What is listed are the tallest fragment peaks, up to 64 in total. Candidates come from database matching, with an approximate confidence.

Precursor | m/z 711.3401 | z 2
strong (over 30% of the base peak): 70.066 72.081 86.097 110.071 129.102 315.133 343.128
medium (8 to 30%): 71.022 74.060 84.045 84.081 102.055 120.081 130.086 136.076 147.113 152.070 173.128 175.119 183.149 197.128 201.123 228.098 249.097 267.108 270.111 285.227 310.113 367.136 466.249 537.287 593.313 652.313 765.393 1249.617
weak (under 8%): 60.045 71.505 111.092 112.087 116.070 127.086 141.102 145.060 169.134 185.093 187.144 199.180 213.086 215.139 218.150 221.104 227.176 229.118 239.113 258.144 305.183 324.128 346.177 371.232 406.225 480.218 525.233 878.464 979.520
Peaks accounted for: 147.113: y1, 218.150: y2, 305.183: y3, 406.225: y4, 1249.617: y11, 310.113: b2, 367.136: b3, 480.218: b4, 593.313: b5, 129.102: y1-H2O, 130.086: y1-NH3, 201.123: y2-NH3, 878.464: y8-CH4SO, 145.060: a1, 60.045: imm(S), 74.060: imm(T), 84.045: imm(E-H2O), 84.081: imm(K-NH3), 86.097: imm(L/I), 102.055: imm(E), 110.071: imm(H), 120.081: imm(F)
Putative IDs:
#1 [Carbamyl]-EHGLIFM[Oxidation]ETSAK, 55%
Observed mass: 1420.666 Da

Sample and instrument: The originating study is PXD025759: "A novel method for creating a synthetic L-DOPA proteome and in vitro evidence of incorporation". The sample derives from Homo sapiens. Sample details: strain: SH-SY5Y; material: cell lysate tryptic digest (pooled, untreated cells); treatment: tyrosinase conversion; dose: tyrosinase:peptide 1:1. Protease for the digest: trypsin. Source instrument: Q Exactive.